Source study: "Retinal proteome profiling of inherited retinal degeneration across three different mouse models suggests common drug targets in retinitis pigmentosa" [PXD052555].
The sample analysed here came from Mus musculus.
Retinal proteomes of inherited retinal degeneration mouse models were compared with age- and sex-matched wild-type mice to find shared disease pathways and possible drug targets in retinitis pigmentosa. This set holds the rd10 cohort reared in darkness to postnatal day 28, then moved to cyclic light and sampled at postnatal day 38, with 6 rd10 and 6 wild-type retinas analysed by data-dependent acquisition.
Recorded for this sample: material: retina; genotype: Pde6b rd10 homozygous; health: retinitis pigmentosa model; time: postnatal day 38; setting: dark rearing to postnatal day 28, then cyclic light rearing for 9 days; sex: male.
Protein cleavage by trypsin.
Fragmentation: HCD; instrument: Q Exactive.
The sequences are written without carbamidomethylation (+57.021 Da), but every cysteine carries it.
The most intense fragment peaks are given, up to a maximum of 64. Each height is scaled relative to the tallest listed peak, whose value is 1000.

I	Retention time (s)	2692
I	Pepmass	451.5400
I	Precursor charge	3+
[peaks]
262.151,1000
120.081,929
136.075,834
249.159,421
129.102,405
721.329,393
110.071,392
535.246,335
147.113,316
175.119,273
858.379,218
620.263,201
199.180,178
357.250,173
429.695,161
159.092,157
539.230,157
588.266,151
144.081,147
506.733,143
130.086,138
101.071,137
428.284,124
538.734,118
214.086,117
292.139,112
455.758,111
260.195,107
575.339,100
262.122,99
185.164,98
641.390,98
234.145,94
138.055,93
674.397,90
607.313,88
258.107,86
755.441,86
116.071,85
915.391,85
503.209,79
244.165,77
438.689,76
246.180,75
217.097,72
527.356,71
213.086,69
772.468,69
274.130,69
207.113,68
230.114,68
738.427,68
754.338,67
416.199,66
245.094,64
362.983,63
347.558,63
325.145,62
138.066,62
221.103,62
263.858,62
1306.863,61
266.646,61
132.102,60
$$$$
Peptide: IYAM[Oxidation]HWGTDSR
Assignment confidence: 99%
Modified residues: oxidation on M4 | Formula: C59H85N17O18S | Calculated monoisotopic mass: 1351.5979 Da | Precursor mass error: +0.2 ppm | Explained intensity: 46% | Cleavages seen: 8 of 10 | Observed mass: 1351.598 Da | Residues whose order the peaks leave open: G7-D9
Matched peaks:
m/z 175.119: y1 +R
m/z 262.151: y2 +S
m/z 535.246: y5 +GTD
m/z 721.329: y6 +W
m/z 858.379: y7 +H
m/z 429.695: y7 2+
m/z 503.209: y8 2+ +M[Oxidation]
m/z 538.734: y9 2+ +A
m/z 620.263: y10 2+ +Y
m/z 506.733: y9-CH4SO 2+
m/z 588.266: y10-CH4SO 2+
m/z 249.159: a2
m/z 110.071: Imm-H
m/z 136.075: Imm-Y
m/z 159.092: Imm-W